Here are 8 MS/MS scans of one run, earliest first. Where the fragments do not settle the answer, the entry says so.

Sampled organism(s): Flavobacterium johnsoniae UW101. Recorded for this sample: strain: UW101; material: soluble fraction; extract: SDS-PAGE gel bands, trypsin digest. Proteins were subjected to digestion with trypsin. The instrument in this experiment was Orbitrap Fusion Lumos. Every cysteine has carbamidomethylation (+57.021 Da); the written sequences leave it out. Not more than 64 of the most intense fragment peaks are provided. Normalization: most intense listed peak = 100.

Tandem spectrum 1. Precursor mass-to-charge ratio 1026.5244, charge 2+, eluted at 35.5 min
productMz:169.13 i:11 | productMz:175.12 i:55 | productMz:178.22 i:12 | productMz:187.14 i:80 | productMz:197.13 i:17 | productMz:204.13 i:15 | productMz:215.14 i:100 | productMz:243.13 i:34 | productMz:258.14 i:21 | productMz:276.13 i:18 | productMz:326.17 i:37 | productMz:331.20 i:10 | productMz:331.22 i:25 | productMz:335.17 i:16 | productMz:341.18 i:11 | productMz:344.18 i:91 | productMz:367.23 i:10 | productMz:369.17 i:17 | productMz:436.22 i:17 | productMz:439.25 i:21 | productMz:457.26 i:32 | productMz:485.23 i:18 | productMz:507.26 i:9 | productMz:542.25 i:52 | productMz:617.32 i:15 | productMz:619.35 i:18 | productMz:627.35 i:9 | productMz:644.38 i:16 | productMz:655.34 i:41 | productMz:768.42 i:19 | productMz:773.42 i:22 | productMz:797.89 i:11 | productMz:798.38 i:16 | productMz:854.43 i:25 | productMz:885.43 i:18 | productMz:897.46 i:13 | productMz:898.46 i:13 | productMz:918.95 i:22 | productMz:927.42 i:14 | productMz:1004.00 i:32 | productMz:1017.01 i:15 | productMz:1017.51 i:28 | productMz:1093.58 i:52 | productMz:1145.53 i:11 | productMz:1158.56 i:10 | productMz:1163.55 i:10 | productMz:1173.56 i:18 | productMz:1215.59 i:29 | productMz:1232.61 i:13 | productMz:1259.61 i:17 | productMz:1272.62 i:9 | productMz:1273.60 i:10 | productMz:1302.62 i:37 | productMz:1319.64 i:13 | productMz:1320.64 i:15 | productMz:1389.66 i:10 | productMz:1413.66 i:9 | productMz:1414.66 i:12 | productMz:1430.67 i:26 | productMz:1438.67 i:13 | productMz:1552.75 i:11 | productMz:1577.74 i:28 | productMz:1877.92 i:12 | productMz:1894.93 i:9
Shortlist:
  KQQAGPGLVFVEGGTFTMGK | 0.90
Backbone bonds with an ion: 8 of 19; Protein match: GldJ (gldJ, A5FJM9); Stretches of unproven order: K1-Q2, Q3-L8, F10-V11, G13-F16, G19-K20
Fragment annotation: {"y2": 204.13, "y3": 335.17, "y4": 436.22, "y8": 798.38, "y18^2": 898.46, "y9": 927.42, "parent-H2O^2": 1017.51, "y11": 1173.56, "y12": 1272.62}
Further peaks fit a co-eluting peptide: TLELFQSGSSVEEIAERR, charge 2, m/z 1026.02; its peaks: y1 175.12, b2 215.14, y2 331.22, b3 344.18, b4 457.26, y5 644.38, y6 773.42, y11 1232.61, y12 1319.64

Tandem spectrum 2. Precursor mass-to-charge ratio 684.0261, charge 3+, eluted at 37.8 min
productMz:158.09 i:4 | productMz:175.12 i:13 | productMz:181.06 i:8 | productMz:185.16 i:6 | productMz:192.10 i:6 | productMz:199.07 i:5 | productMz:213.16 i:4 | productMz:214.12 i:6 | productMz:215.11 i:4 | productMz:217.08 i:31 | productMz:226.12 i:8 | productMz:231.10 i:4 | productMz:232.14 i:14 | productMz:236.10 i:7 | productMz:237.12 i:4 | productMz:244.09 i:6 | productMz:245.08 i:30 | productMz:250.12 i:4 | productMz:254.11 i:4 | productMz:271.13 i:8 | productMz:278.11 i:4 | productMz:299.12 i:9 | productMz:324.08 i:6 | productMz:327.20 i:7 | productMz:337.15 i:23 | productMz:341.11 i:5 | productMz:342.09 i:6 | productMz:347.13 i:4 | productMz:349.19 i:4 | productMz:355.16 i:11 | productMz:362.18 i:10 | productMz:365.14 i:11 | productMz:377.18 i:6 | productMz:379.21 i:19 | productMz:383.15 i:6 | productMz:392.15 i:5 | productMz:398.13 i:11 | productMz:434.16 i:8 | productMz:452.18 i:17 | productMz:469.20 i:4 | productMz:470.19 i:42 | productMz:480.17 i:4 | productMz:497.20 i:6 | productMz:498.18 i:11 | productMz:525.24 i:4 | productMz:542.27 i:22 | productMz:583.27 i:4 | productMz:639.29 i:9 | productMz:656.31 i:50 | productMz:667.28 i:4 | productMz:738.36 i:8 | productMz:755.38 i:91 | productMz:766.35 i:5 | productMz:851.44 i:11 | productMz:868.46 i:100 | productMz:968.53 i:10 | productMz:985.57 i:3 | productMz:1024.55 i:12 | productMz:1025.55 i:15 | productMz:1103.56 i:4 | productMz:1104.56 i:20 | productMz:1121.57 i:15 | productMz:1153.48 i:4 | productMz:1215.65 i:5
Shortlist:
  YTTEIQVTEFTFLTTKK | 0.60
Fragment annotation: {"a2": 237.12, "y8-NH3": 968.53, "y8": 985.57, "y10": 1215.65}

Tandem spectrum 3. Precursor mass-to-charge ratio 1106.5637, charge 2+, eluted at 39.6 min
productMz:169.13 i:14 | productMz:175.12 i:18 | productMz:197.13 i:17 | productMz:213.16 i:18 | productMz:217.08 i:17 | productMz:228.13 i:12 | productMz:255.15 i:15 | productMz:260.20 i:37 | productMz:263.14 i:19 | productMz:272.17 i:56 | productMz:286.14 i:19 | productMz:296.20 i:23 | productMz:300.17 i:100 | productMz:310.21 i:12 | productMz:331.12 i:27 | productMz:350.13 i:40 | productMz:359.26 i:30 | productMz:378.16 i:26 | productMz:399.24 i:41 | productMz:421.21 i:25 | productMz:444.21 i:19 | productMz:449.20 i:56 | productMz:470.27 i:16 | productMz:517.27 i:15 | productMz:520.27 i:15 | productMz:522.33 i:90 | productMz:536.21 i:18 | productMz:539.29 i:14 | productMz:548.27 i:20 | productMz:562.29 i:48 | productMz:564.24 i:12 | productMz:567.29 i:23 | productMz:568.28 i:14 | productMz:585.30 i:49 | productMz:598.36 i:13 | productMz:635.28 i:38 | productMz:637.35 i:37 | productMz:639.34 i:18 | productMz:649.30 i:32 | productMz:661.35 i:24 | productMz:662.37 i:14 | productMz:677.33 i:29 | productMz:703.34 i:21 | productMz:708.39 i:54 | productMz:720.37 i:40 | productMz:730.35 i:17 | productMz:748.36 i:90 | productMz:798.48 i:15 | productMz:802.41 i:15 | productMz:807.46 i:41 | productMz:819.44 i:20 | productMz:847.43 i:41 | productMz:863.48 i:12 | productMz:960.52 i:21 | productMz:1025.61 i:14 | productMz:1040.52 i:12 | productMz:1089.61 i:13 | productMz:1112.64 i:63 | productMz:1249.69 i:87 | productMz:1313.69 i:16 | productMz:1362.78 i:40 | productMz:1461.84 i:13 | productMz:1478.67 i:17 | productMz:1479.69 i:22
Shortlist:
  SENLQDVIHSNISIINLM(+15.99)R | 0.90
Backbone bonds with an ion: 7 of 18; Protein match: DNA mimic protein DMP19 C-terminal domain-containing protein (Fjoh_0850, A5FLN4); Stretches of unproven order: S1-E2, Q5-I8, H9-S10, N11-I14, I15-M18
Fragment annotation: {"y1": 175.12, "b2": 217.08, "b3": 331.12, "b4": 444.21, "y5-CH4SO": 598.36, "y5": 662.37, "y7-CH4SO": 798.48, "y9-CH4SO": 1025.61, "y9": 1089.61, "y10-CH4SO": 1112.64, "y11-CH4SO": 1249.69, "y11": 1313.69, "y12-CH4SO": 1362.78, "y13-CH4SO": 1461.84}

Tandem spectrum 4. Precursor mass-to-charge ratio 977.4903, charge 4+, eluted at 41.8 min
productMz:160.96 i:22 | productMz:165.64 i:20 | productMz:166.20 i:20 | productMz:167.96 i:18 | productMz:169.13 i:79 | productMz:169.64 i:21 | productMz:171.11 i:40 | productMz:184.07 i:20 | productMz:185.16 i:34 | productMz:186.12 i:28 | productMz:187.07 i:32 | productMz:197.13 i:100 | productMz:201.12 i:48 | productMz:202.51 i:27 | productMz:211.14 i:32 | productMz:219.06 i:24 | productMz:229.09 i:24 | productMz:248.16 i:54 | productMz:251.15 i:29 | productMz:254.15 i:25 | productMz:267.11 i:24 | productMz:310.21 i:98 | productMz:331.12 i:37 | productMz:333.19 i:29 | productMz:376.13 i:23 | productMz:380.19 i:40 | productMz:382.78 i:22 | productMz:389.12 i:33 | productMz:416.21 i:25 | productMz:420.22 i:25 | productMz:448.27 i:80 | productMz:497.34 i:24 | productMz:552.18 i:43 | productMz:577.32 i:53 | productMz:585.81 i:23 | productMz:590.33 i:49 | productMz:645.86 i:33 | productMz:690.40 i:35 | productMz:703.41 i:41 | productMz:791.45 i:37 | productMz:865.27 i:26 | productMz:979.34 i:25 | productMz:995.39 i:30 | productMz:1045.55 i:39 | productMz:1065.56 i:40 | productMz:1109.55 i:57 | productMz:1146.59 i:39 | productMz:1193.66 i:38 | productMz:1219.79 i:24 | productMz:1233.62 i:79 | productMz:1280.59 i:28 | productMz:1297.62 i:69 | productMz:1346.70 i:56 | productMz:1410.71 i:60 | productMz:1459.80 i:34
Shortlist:
  IGSGECNNYPLLEHIASFGKPVILSTGM(+15.99)NTIESITK | 0.90
Backbone bonds with an ion: 10 of 35; Protein match: N-acetylneuraminate synthase (Fjoh_0305, A5FN74); Stretches of unproven order: I1-G2, S3-Y9, P10-I23, S25-T26, G27-N29, S33-I34, T35-K36
Fragment annotation: {"b2": 171.11, "y2": 248.16, "int PVI": 310.21, "int GSGE": 331.12, "int FGK": 333.19, "int LEH": 380.19, "int CNN": 389.12, "int SFGK": 420.22, "y4": 448.27, "int CNNY": 552.18, "y5": 577.32, "int PLLEH": 590.33, "y6": 690.40, "int PLLEHI": 703.41, "y7": 791.45, "b9": 995.39, "y10-CH4SO": 1045.55, "y10": 1109.55, "y11-CH4SO": 1146.59, "y12-CH4SO": 1233.62, "y12-NH3": 1280.59, "y12": 1297.62, "y13-CH4SO": 1346.70, "y13": 1410.71, "y14-CH4SO": 1459.80}

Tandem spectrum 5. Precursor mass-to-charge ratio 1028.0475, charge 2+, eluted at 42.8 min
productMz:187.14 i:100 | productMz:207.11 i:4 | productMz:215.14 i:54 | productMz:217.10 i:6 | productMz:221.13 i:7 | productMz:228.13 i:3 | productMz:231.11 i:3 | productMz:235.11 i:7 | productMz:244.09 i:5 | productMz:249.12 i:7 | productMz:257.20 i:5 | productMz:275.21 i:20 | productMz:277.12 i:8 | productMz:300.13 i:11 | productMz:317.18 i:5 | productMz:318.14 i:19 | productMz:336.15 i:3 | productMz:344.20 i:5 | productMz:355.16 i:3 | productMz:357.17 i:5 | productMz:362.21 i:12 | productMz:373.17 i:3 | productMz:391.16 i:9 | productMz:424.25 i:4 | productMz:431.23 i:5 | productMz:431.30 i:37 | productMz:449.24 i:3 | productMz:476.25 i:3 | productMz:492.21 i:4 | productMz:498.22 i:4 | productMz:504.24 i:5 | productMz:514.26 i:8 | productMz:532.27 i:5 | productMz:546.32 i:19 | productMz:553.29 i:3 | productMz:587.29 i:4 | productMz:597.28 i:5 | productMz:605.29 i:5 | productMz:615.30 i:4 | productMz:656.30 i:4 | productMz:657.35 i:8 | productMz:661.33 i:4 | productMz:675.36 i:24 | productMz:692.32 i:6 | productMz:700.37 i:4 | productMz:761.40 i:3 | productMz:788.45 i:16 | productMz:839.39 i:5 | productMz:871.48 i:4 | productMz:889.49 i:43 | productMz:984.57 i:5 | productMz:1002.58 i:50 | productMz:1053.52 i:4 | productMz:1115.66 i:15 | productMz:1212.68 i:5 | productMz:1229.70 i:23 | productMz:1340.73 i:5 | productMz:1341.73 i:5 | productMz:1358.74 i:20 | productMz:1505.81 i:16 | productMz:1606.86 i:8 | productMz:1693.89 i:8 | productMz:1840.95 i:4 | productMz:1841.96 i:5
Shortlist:
  TIFSTFENIITIEDGVKK | 0.99
Backbone bonds with an ion: 14 of 17; Protein match: 1-deoxy-D-xylulose-5-phosphate synthase (dxs, A5FJQ7); Stretches of unproven order: T1-I2, G15-V16
Fragment annotation: {"a2": 187.14, "int FS-CO": 207.11, "b2": 215.14, "int FS-H2O": 217.10, "int TF-CO": 221.13, "int NI": 228.13, "int TF-H2O": 231.11, "int FS": 235.11, "int EN": 244.09, "int TF": 249.12, "y2-H2O": 257.20, "y2": 275.21, "int FE": 277.12, "int FST-H2O": 318.14, "int FST": 336.15, "b3-H2O": 344.20, "int ENI": 357.17, "b3": 362.21, "int FEN": 391.16, "b4-H2O": 431.23, "y4": 431.30, "b4": 449.24, "int TFEN": 492.21, "int FENI": 504.24, "b5-H2O": 532.27, "y5": 546.32, "y6-H2O": 657.35, "y6": 675.36, "y7": 788.45, "y8-H2O": 871.48, "y8": 889.49, "y9-H2O": 984.57, "y9": 1002.58, "b9": 1053.52, "y10": 1115.66, "y11-NH3": 1212.68, "y11": 1229.70, "y12-H2O": 1340.73, "y12-NH3": 1341.73, "y12": 1358.74, "y13": 1505.81, "y14": 1606.86, "y15": 1693.89, "y16": 1840.95, "y16 M+1": 1841.96}

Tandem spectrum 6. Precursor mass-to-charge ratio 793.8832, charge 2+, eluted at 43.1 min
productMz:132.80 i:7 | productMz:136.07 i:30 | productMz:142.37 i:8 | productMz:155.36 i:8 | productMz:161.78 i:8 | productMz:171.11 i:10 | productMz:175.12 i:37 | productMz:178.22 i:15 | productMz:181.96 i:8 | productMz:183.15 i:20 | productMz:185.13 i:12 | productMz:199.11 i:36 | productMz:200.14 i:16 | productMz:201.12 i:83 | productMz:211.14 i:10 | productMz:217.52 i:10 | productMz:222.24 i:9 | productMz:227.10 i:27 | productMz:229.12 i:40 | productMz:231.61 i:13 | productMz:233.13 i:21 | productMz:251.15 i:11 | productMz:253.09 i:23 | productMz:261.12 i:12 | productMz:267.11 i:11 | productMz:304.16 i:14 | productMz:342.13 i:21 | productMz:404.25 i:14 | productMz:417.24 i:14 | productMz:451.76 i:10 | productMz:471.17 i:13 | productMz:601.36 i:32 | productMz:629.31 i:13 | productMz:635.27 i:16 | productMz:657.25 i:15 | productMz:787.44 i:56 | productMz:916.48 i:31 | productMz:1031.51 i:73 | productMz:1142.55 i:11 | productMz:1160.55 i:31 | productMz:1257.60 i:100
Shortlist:
  DLTPEDEWALLER | 0.99
Backbone bonds with an ion: 10 of 12; Protein match: Deoxyhypusine synthase (Fjoh_2810, A5FG35); Stretches of unproven order: D1-L2, A9-L10
Fragment annotation: {"int TP-CO": 171.11, "y1": 175.12, "int AL": 185.13, "int TP": 199.11, "a2": 201.12, "int PE": 227.10, "b2": 229.12, "y2": 304.16, "int PED": 342.13, "y3": 417.24, "int PEDE": 471.17, "y5": 601.36, "y10^2": 629.31, "int PEDEW": 657.25, "y6": 787.44, "y7": 916.48, "y8": 1031.51, "y9-H2O": 1142.55, "y9": 1160.55, "y10": 1257.60}

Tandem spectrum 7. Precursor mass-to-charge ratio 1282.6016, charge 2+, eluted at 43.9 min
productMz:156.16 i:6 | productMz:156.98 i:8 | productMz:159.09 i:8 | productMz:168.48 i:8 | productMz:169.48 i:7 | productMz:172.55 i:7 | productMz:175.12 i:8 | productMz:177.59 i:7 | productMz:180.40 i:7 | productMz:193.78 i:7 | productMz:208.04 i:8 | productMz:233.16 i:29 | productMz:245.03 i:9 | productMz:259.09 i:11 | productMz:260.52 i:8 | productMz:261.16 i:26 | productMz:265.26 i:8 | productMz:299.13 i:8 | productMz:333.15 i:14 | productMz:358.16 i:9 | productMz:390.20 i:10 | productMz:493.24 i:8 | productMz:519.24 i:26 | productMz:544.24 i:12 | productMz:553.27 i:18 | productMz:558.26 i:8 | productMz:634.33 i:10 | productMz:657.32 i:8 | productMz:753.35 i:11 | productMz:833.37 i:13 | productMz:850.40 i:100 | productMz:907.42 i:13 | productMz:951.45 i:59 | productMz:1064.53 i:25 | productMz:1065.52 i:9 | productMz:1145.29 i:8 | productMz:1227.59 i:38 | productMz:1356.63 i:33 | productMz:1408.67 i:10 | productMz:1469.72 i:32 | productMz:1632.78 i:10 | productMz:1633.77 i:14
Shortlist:
  FIEEIDGQYLEYLTPAETNYR | 0.99
Backbone bonds with an ion: 13 of 20; Protein match: DNA 3'-5' helicase (Fjoh_2924, A5FFS5); Stretches of unproven order: F1-I2, I5-Q8, A16-E17, T18-Y20
Fragment annotation: {"y1": 175.12, "a2": 233.16, "int EE": 259.09, "b2": 261.16, "int EID": 358.16, "b3": 390.20, "b4": 519.24, "y4": 553.27, "y6": 753.35, "y7-NH3": 833.37, "y7": 850.40, "y8": 951.45, "y9": 1064.53, "y10": 1227.59, "y11": 1356.63, "y12": 1469.72, "y13": 1632.78, "y13 M+1": 1633.77}

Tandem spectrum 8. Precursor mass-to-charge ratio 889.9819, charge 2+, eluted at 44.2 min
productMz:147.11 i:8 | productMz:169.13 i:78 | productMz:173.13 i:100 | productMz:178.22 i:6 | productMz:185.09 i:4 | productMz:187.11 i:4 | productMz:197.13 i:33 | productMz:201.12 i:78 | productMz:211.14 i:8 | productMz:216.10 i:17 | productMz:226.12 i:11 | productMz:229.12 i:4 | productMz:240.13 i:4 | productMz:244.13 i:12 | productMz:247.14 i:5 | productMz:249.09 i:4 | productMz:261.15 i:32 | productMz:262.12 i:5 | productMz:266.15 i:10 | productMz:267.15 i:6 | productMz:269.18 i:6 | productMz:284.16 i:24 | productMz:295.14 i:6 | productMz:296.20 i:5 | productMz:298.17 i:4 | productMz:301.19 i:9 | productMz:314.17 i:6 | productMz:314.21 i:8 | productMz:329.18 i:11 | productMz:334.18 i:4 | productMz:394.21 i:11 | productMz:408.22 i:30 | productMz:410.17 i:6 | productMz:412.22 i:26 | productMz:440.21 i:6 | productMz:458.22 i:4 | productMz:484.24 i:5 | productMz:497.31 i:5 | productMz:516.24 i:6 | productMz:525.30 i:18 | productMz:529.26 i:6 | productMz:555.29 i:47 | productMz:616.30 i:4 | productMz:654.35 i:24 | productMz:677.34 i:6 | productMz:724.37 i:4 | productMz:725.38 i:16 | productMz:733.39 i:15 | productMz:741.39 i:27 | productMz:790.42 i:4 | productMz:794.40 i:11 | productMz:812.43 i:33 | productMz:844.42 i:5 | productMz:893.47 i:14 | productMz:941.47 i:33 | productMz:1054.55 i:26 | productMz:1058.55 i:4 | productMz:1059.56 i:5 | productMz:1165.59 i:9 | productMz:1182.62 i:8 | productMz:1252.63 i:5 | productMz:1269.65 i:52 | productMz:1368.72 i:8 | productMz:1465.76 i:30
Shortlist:
  SIIPVSQLEASVFFNK | 0.99
Backbone bonds with an ion: 13 of 15; Protein match: Indole-3-glycerol phosphate synthase (trpC, A5FA71); Stretches of unproven order: S1-I2, S11-V12
Fragment annotation: {"y1": 147.11, "int PV-CO": 169.13, "a2": 173.13, "int VS": 187.11, "int PV": 197.13, "b2": 201.12, "int IP": 211.14, "int SQ": 216.10, "y2-NH3": 244.13, "int VF": 247.14, "y2": 261.15, "int FN": 262.12, "int PVS-H2O": 266.15, "int FF-CO": 267.15, "int PVS": 284.16, "int FF": 295.14, "b3-H2O": 296.20, "int LEA": 314.17, "b3": 314.21, "int SQL": 329.18, "int SVF": 334.18, "y3": 408.22, "int PVSQ": 412.22, "int SQLE": 458.22, "int PVSQL": 525.30, "y4": 555.29, "y13^2": 733.39, "y6": 741.39, "y7": 812.43, "y8": 941.47, "y9": 1054.55, "y10-NH3": 1165.59, "y10": 1182.62, "y11-NH3": 1252.63, "y11": 1269.65, "y12": 1368.72, "y13": 1465.76}